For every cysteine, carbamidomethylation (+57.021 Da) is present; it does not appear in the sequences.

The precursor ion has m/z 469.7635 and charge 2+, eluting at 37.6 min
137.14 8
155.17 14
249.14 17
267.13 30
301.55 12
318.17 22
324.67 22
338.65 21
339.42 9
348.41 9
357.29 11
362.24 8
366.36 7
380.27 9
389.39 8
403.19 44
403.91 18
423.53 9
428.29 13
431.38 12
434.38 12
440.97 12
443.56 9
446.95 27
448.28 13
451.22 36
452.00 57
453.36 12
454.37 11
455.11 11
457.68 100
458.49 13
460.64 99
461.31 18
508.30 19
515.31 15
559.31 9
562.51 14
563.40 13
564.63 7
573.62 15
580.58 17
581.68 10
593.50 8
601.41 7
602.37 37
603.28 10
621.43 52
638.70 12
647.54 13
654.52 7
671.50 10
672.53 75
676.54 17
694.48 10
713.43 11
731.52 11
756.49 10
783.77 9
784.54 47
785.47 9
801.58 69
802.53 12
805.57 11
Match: HEIQLYK(+8.01), probability 99%
Chemical formula: C37[13C]6H67N9[15N]2O12; Precursor mass error: +1.3 ppm; Matched intensity: 40%; Cleavages seen: 6 of 6; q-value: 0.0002; Source protein: Uncharacterized protein (NWMN_1764, A0A0H3K924); Residues: 16-22; Protein's organism: Staphylococcus aureus; Observed mass: 937.512 Da
Annotation:
y1-H2O 137.14
y1 155.17
b2-H2O 249.14
b2 267.13
y2 318.17
b3-H2O 362.24
b3 380.27
y3 431.38
parent-H2O 2+ 460.64
b4 508.30
y4 559.31
a5 593.50
b5 621.43
y5-H2O 654.52
y5 672.53
b6 784.54
b6 isotope 785.47
y6 801.58
y6 isotope 802.53

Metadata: Organism: Staphylococcus aureus subsp. aureus str. Newman. Cleaved with trypsin. Fragmentation type: CID. Low-resolution MS/MS; allow 0.5 m/z on fragment masses.